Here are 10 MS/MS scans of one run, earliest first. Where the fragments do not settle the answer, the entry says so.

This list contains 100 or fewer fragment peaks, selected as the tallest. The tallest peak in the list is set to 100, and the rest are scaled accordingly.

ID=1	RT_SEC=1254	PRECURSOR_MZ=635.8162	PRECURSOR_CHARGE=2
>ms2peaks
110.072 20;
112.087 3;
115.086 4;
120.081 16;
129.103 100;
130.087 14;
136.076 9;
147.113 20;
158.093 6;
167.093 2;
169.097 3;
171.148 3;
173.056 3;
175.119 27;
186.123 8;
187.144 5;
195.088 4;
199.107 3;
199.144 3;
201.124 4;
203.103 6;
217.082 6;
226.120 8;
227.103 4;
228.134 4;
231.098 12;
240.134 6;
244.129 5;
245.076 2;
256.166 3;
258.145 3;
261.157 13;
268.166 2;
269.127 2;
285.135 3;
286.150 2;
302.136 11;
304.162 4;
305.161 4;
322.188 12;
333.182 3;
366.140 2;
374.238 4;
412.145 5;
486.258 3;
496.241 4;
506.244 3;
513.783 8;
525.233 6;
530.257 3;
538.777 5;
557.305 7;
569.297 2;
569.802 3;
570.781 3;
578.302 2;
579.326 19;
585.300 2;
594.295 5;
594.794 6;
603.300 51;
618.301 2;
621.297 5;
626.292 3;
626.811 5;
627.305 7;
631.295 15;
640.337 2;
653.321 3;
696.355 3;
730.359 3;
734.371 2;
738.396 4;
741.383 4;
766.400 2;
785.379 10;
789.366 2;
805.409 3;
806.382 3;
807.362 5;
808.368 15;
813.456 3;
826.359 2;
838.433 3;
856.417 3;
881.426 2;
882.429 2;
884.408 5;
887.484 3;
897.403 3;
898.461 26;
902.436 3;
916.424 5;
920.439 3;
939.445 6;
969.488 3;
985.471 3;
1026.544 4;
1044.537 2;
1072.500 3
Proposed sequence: DEKLDGD[Dehydrated]AALNK
Confidence: tentative
Alternative assignments: DEKLD[Dehydrated]GDAALNK (speculative)
Fragment ions for the first candidate: y1-H2O = 129.103, y1-NH3 = 130.087, y1 = 147.113, a2 = 217.082, y2-NH3 = 244.129, b2 = 245.076, internal AAL = 256.166, y2 = 261.157, y3 = 374.238, b4 = 486.258, y10++ = 513.783, y11-H2O++ = 569.297, y11-H2O++ 13C = 569.802, y11++ = 578.302, parent-H2O++ = 626.811, parent-NH3++ = 627.305, y7-NH3 = 653.321, y8 = 785.379, b8 = 826.359, y9-NH3 = 881.426, y9-NH3 13C = 882.429, b9 = 897.403, y9 = 898.461, y10 = 1026.544

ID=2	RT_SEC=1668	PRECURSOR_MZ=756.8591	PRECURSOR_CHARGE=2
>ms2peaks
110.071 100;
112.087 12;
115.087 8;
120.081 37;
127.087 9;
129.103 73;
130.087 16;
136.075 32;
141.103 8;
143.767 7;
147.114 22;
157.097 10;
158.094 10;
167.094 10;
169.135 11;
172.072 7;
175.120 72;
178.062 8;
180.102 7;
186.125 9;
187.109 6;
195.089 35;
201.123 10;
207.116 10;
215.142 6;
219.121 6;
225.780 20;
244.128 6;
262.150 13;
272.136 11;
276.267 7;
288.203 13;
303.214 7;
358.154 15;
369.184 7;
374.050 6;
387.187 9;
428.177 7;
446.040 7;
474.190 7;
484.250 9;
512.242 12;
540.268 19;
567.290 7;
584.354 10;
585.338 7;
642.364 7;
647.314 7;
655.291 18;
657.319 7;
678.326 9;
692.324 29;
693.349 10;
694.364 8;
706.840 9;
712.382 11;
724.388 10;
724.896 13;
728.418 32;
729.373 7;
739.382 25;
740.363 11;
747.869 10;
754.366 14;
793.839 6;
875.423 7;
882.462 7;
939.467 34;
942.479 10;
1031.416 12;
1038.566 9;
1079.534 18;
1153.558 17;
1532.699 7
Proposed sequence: VGSDDVGKVDMAYR isolated at M+1
Confidence: firm
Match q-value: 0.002
Fragment ions: immonium R-NH3 = 112.087, a2 = 129.103, immonium Y = 136.075, b2 = 157.097, y1-NH3 = 158.094, y1 = 175.120, b3 = 244.128, b5 = 474.190, y4 = 540.268, y5 = 655.291, y12++ = 678.326, y13++ = 706.840, b8-H2O = 740.363, parent-NH3++ = 747.869, y6 = 754.366, y7 = 882.462, y8 = 939.467, y9 = 1038.566, y10 = 1153.558

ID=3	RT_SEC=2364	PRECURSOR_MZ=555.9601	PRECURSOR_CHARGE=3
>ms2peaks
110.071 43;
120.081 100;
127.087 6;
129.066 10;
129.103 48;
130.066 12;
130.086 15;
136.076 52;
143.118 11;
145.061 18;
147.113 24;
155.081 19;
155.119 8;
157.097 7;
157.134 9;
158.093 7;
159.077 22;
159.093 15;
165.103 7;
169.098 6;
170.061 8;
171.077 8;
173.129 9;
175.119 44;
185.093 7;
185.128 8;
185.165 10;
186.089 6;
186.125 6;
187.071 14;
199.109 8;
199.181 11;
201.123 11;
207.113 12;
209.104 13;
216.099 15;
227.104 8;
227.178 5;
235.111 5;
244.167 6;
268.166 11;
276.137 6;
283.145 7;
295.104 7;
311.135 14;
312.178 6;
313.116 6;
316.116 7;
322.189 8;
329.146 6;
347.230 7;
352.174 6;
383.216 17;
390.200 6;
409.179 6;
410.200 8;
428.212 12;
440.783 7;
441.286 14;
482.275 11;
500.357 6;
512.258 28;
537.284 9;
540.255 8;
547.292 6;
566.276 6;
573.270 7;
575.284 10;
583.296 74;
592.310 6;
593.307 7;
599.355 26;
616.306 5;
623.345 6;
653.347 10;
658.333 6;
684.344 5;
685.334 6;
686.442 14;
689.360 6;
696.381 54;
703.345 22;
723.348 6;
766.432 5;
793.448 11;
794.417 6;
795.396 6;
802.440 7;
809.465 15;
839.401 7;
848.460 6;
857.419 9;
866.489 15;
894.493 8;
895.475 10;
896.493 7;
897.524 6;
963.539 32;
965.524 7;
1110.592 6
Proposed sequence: SGT[Dehydrated]TVFQPGLLAEAHR
Confidence: tentative
Alternative assignments: SGTT[Dehydrated]VFQPGLLAEAHR (tentative)
Fragment ions for the first candidate: immonium H = 110.071, immonium F = 120.081, internal PG-CO = 127.087, b2 = 145.061, internal PG = 155.081, internal T[Dehydrated]T-CO = 157.097, internal LA-CO = 157.134, y1-NH3 = 158.093, internal TV-CO = 173.129, y1 = 175.119, internal T[Dehydrated]T = 185.093, internal LA = 185.128, internal LL-CO = 199.181, internal TV = 201.123, internal AH = 209.104, internal LL = 227.178, internal PGL = 268.166, internal FQ = 276.137, y5-H2O++ = 283.145, b4-H2O = 311.135, y2 = 312.178, b4 = 329.146, y3 = 383.216, b5 = 428.212, y9++ = 482.275, y4 = 512.258, a6 = 547.292, b6 = 575.284, y5 = 583.296, b7-H2O = 685.334, y6 = 696.381, b7 = 703.345, y7 = 809.465, b9-H2O = 839.401, b9 = 857.419, y8 = 866.489, y9 = 963.539

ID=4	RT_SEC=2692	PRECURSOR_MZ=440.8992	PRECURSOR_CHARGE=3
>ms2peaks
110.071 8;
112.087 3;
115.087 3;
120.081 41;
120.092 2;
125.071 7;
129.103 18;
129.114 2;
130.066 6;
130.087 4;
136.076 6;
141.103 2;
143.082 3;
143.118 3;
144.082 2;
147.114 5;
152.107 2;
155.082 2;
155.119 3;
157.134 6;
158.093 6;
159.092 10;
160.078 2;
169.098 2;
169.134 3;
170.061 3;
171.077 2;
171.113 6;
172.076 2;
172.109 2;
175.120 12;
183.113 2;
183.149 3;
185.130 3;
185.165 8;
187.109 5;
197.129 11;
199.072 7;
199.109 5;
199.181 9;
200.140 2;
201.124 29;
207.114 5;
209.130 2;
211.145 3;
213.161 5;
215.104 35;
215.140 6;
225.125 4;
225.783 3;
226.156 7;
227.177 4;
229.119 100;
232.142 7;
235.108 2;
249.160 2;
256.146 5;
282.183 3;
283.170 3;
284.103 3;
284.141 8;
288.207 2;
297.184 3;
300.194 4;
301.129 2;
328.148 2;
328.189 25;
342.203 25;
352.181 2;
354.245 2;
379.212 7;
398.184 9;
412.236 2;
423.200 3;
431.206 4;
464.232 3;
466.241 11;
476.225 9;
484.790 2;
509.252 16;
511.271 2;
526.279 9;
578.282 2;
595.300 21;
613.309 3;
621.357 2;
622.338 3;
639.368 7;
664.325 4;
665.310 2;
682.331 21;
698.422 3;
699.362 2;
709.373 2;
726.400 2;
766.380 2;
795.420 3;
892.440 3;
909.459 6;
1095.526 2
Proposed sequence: KPWNLSFS[Dehydrated]FGR
Confidence: fair
Fragment ions: immonium R-NH3 = 112.087, immonium F = 120.081, immonium R = 129.114, y1-NH3 = 158.093, immonium W = 159.092, y1 = 175.120, b2-NH3 = 209.130, b2 = 226.156, y2 = 232.142, y3 = 379.212, internal PWN = 398.184, b3 = 412.236, y4-NH3 = 431.206, b4-NH3 = 509.252, internal PWNL = 511.271, b4 = 526.279, y5-NH3 = 578.282, y5 = 595.300, b5-H2O = 621.357, b5-NH3 = 622.338, b5 = 639.368, y6-H2O = 664.325, y6-NH3 = 665.310, y6 = 682.331, b6-NH3 = 709.373, b6 = 726.400, y7 = 795.420, y8-NH3 = 892.440, y8 = 909.459, y9 = 1095.526

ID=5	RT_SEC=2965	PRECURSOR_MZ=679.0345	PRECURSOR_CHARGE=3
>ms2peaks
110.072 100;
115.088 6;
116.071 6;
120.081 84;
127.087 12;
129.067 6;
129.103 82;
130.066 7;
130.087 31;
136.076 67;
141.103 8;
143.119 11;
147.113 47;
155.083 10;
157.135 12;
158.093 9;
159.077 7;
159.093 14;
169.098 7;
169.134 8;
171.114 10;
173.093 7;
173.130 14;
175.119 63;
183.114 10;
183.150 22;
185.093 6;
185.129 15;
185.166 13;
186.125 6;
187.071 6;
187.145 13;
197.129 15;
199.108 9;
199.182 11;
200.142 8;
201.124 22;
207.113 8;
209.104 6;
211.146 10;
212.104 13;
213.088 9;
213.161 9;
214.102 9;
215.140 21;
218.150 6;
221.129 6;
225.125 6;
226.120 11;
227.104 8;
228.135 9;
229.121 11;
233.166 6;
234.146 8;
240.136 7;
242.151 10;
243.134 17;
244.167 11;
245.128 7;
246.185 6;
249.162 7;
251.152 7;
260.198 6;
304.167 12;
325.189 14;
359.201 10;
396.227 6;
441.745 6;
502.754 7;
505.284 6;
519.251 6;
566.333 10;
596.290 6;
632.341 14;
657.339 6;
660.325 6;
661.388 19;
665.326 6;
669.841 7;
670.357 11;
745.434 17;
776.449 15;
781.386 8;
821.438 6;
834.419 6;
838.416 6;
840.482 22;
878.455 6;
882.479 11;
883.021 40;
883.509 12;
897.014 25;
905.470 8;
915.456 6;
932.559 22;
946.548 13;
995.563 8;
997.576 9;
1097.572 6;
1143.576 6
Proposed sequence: LAAHQYNQLLHLLASADR isolated at M+1
Confidence: good
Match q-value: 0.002
Fragment ions: immonium H = 110.072, immonium Y = 136.076, a2 = 157.135, y1-NH3 = 158.093, y1 = 175.119, b2 = 185.129, y8++ = 441.745, y5 = 519.251, y6 = 632.341, y7 = 745.434, y14++ = 821.438, y8 = 882.479, y9 = 995.563

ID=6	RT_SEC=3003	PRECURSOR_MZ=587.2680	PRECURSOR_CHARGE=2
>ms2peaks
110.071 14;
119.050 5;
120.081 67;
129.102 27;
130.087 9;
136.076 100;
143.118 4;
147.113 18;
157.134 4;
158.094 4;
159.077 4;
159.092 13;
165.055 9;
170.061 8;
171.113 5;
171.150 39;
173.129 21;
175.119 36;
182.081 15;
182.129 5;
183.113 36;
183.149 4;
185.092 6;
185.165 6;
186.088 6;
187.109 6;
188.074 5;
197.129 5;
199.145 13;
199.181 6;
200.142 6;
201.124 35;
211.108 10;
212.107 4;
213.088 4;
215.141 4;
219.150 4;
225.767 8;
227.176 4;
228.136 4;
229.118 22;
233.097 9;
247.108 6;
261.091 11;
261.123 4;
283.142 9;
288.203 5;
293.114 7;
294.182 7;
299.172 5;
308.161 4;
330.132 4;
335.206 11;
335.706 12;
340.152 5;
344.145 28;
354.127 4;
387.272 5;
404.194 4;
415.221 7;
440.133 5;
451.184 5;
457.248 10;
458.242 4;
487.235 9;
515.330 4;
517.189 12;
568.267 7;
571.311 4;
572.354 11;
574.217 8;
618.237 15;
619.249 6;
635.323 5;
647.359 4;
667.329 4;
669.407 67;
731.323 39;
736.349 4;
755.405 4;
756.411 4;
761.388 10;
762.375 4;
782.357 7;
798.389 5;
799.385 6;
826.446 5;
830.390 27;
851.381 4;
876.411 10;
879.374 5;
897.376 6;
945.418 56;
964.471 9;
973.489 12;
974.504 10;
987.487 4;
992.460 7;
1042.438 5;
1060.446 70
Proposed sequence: IDDVITPSEY plus a sodium ion in place of a proton (+21.982 Da), site not determined
Confidence: good
Fragment ions: immonium Y = 136.076, y1 = 182.081, a2 = 201.124, b2-H2O = 211.108, b2 = 229.118, internal DDV = 330.132, b3 = 344.145, y4 = 517.189, y5 = 618.237, y6 = 731.323, y7 = 830.390, y8 = 945.418, b9 = 992.460, y9-H2O = 1042.438, y9 = 1060.446

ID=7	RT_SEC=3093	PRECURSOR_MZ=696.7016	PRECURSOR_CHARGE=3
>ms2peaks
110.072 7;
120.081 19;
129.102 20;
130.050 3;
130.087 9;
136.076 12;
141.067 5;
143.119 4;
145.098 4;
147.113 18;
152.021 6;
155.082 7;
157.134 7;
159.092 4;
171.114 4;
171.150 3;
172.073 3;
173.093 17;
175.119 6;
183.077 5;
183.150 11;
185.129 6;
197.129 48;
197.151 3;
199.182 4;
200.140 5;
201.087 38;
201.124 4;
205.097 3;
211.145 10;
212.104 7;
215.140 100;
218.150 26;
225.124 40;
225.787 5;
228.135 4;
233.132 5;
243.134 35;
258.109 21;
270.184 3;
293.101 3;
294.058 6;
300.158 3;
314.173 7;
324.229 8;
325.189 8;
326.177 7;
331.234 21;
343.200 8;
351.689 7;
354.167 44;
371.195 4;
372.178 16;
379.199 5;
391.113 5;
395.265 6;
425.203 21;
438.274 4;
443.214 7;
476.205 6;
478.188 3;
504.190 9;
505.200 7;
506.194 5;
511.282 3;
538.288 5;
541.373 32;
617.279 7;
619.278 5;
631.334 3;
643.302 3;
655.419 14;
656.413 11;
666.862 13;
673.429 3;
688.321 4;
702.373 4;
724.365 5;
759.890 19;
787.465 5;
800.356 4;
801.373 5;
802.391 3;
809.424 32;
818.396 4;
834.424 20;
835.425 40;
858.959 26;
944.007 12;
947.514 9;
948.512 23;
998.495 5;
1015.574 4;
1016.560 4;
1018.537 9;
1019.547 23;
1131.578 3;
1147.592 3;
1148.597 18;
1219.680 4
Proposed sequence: AEGLVVADAFVVVDREQGGR isolated at M+1
Confidence: firm
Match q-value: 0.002
Fragment ions: immonium F = 120.081, a2 = 173.093, y1 = 175.119, b2-H2O = 183.077, b2 = 201.087, b3 = 258.109, internal GLV = 270.184, internal EGL = 300.158, internal VVD = 314.173, a4 = 343.200, y6++ = 351.689, b4 = 371.195, y11++ = 631.334, y12++ = 666.862, y6 = 702.373, y13++ = 724.365, y14++ = 759.890, y7-NH3 = 800.356, y15++ = 809.424, y16++ = 858.959, y18++ = 944.007, y9-NH3 = 998.495

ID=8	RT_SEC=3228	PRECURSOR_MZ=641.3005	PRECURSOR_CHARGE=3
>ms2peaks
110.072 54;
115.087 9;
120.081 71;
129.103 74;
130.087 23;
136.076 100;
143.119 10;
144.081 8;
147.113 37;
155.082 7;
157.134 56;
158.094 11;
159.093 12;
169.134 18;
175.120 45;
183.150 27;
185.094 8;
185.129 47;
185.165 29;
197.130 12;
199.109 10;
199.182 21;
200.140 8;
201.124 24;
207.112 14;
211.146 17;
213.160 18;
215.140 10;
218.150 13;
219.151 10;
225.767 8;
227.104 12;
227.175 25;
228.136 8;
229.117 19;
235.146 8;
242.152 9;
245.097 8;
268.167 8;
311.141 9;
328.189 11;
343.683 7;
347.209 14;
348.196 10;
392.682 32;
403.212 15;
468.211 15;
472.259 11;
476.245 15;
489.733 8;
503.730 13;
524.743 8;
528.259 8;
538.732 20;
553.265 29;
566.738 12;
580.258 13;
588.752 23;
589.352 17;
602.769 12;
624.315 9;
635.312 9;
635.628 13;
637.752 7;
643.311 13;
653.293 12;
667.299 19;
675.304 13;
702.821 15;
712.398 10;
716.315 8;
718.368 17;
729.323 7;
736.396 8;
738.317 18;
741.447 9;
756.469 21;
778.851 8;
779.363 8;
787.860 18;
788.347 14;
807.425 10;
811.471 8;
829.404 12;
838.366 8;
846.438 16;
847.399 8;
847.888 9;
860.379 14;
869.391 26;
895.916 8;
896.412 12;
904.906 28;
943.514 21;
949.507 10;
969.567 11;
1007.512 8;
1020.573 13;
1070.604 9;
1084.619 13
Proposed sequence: LAYVALDYEQELETAR + a potassium ion in place of a proton (+37.956 Da) (site open)
Confidence: tentative
Alternative assignments: LAYVALDYEQEIETAR, carrying a potassium ion in place of a proton (+37.956 Da) at an undetermined site (tentative)
Fragment ions for the first candidate: immonium Y = 136.076, a2 = 157.134, y1-NH3 = 158.094, y1 = 175.120, b2 = 185.129, y3 = 347.209, b3 = 348.196, y4 = 476.245, parent-NH3+++ = 635.628, y10-NH3++ = 637.752, y6 = 718.368, y12-H2O++ = 729.323, y12++ = 738.317, y13-H2O++ = 778.851, y13++ = 787.860, y7-NH3 = 829.404, y7 = 846.438, y14-H2O++ = 860.379, y14++ = 869.391, y15-H2O++ = 895.916, y15-NH3++ = 896.412, y15++ = 904.906

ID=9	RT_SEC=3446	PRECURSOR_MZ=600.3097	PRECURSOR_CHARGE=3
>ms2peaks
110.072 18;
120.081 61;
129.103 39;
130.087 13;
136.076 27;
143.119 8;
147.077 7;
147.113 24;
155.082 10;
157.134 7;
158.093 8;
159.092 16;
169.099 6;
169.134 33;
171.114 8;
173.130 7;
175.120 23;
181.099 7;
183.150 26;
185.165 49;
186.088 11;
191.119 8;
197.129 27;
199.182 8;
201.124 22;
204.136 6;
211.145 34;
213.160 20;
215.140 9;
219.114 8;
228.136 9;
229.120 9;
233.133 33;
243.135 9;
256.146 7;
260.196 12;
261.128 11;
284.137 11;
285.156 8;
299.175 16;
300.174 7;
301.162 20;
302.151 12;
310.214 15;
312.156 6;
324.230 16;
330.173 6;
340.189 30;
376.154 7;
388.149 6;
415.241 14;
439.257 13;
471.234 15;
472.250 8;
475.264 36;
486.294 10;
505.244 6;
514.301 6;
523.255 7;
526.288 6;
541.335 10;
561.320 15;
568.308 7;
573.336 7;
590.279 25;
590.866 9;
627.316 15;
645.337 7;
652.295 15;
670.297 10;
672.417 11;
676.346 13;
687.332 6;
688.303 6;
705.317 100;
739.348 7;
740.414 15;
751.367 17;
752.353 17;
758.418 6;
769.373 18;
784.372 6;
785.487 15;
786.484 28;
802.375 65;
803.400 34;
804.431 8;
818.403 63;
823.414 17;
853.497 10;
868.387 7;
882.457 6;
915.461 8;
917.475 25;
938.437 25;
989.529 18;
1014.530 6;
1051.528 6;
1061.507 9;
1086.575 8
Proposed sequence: ENSPLEVIVIN[Deamidated]DSGGVR
Confidence: good
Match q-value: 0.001
Fragment ions: y1-NH3 = 158.093, y1 = 175.120, internal PLE = 340.189, internal PLEV = 439.257, y5 = 475.264, b5-H2O = 523.255, b6-H2O = 652.295, b6 = 670.297, y7 = 705.317, b7-H2O = 751.367, b7-NH3 = 752.353, b7 = 769.373, y8 = 818.403, b8 = 882.457, y9 = 917.475

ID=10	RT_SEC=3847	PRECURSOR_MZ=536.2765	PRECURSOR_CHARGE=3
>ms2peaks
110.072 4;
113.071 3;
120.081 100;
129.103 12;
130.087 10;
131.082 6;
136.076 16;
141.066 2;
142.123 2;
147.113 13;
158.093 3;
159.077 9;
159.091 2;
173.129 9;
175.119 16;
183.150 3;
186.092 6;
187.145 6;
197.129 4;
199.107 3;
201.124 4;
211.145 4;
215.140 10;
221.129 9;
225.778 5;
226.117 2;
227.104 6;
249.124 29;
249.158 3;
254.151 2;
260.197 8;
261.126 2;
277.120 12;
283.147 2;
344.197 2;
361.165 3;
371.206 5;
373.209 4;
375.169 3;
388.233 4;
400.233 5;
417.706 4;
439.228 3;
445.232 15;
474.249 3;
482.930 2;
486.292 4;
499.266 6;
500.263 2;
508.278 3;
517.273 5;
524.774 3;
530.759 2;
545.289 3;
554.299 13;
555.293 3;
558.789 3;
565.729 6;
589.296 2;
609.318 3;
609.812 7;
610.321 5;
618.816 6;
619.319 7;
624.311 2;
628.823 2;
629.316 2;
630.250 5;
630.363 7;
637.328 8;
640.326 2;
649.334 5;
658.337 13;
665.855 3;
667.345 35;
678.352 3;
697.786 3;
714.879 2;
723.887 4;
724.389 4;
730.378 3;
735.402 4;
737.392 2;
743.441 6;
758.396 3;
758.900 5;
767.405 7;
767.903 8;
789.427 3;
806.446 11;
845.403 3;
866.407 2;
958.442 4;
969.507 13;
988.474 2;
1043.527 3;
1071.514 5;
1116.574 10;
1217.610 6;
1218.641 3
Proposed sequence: FELTFYALNPELK with a sodium ion in place of a proton (+21.982 Da) (unlocalised)
Confidence: good
Fragment ions: immonium F = 120.081, y1-H2O = 129.103, y1-NH3 = 130.087, immonium Y = 136.076, y1 = 147.113, a2 = 249.124, y2 = 260.197, b2 = 277.120, y4 = 508.278, y9++ = 558.789, y10++ = 609.318, y11++ = 665.855, y12++ = 730.378, y6 = 735.402, y7-NH3 = 789.427, y7 = 806.446, y8 = 969.507, y9 = 1116.574, y10 = 1217.610

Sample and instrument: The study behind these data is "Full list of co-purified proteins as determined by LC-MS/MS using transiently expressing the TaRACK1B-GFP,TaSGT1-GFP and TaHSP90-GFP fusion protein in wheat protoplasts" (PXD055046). The sample was taken from Triticum aestivum. GFP-tagged wheat proteins TaRACK1B, TaSGT1 and TaHSP90 were transiently expressed in wheat protoplasts and immunoprecipitated to identify their co-purifying interacting proteins by LC-MS/MS. Each run holds the pull-down of one bait protein. Sample conditions: material: protoplasts; genotype: transient expression of TaSGT1-GFP; treatment: bait TaSGT1-GFP; time: 16 h after transfection; extract: immunoprecipitation eluate. Digested with trypsin. Frag. method: HCD.